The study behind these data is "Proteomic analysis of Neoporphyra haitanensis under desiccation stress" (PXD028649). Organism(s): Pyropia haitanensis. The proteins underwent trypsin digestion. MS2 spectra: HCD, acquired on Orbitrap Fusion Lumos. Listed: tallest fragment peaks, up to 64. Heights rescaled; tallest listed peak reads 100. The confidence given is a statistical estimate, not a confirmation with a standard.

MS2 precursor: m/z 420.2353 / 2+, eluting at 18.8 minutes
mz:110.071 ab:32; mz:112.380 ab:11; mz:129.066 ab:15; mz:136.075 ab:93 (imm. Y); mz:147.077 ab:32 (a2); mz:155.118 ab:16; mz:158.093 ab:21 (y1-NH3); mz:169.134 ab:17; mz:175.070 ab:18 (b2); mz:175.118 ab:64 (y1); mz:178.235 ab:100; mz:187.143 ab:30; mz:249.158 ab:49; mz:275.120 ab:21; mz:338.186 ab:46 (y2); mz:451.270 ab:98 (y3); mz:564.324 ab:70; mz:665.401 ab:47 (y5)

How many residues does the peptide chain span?
The peptide has 7 residues.

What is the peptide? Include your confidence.
1. SSTLLYR [high]

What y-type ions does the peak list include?
y1, y2, y3 and y5.